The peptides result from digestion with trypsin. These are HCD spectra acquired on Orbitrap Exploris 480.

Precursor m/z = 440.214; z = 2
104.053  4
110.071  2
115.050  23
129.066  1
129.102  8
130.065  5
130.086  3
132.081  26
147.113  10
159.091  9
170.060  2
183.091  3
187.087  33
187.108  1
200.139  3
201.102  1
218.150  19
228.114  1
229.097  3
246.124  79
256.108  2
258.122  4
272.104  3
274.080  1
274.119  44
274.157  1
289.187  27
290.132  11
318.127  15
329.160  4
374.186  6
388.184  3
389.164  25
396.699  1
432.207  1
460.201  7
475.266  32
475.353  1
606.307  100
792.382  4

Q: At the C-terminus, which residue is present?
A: Residue: lysine (K).

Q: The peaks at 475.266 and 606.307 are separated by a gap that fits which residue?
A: That is a gap of 131.041, so it matches methionine (M) (residue mass 131.040).

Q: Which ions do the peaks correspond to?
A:
- 606.307: y5
- 246.124: a2
- 274.119: b2
- 475.266: y4
- 289.187: y3
- 389.164: internal-MWA
- 218.150: y2
- 318.127: internal-WM
- 290.132: internal-WM-CO
- 147.113: y1
- 159.091: Imm-W
- 129.102: y1-H2O
- 460.201: internal-MWAA
- 258.122: internal-WA
- 792.382: y6
- 329.160: internal-WAA
- 104.053: Imm-M
- 388.184: y6-NH3(2+)
- 130.086: y1-NH3
- 200.139: y2-H2O
- 256.108: b2-H2O
- 396.699: y6(2+)

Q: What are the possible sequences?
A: SWMWAAK, probability 99%

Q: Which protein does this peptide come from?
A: Ornithine carbamoyltransferase (arcB, B2UML6), residues 166 to 172.